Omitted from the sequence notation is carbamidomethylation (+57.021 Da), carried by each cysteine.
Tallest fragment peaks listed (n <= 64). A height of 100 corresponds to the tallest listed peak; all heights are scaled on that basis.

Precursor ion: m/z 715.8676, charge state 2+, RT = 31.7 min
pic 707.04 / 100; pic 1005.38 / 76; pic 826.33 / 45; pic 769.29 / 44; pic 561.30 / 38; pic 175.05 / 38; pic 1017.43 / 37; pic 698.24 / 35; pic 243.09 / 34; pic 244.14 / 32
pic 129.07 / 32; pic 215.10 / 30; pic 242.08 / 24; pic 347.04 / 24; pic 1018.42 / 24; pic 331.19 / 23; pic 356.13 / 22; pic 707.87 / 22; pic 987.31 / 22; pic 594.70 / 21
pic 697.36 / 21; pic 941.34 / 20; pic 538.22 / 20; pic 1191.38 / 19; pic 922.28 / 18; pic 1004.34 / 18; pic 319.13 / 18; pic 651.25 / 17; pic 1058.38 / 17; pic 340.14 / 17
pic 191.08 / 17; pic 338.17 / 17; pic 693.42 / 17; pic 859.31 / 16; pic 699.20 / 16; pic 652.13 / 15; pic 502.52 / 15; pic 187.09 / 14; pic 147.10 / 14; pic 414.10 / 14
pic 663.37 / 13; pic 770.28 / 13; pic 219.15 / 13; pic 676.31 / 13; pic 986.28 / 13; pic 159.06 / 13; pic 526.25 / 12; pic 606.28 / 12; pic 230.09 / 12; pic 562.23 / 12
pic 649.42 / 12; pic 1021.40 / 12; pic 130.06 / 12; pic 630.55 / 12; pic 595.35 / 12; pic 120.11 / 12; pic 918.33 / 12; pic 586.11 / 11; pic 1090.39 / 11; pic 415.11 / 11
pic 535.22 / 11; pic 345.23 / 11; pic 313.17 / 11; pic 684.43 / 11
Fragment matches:
175.05: y(1) +R
331.19: y(2) +R
561.30: y(4) +TE
676.31: y(5) +D
1004.34: y(8) +QAE
243.09: b(2) +EI
356.13: b(3) +L
313.17: y(2)-H2O
859.31: y(7)-NH3
338.17: b(3)-H2O
538.22: b(5)-NH3
215.10: a(2)
707.04: precursor-H2O(2+)
562.23: y(4) 13C
Shortlist:
1. EILAQAEDTERR - 0.99
Explained intensity: 29%
Observed mass: 1429.721 Da
Order not shown by the fragments: E1-I2, Q5-E7, T9-E10

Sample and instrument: This one is from Exaiptasia diaphana. Sample details: material: host tissue fraction (symbionts removed). Proteolysis: trypsin. Peptides were fragmented with HCD and the spectra were recorded on Orbitrap Fusion Lumos. Fragments were measured at unit resolution, so match them within 0.5 m/z.